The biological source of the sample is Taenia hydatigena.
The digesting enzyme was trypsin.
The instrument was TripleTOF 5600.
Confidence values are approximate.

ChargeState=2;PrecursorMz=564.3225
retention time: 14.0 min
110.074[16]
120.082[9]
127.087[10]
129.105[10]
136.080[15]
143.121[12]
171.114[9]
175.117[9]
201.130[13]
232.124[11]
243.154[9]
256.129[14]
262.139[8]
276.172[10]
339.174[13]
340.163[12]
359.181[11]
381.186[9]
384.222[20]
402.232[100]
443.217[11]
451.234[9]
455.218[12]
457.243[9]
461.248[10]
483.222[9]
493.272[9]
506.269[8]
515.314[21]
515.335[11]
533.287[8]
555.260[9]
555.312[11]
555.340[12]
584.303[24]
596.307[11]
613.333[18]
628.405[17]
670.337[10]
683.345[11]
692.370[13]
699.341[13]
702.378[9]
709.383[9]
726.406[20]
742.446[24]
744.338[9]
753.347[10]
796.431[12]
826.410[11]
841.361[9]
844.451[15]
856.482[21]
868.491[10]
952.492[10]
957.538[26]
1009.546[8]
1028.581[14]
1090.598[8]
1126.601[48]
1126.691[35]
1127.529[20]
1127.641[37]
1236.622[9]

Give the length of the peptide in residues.
Its length is 11 residues.

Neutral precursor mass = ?
Result 1126.630 Da; calc: (m/z − 1.00728) × 2.

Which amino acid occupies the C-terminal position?
That is lysine (K).

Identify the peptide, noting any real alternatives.
1. VATNNLIPGTK	confident

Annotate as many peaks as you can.
ion	m/z
y4	402.232
y5	515.314
y6	628.405
y7	742.446
y8	856.482
y9	957.538
y10	1028.581
b2	171.114
b6	613.333
b7	726.406
y4-H2O	384.222
y10-NH3(2+)	506.269
b5-NH3	483.222
b6-NH3	596.307
b7-NH3	709.383
a2	143.121
precursor-H2O(2+)	555.312
precursor	1127.641
PGT internal	256.129

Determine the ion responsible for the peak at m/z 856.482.
That peak, m/z 856.482, is y8: the last 8 residues (NNLIPGTK), charge 1+.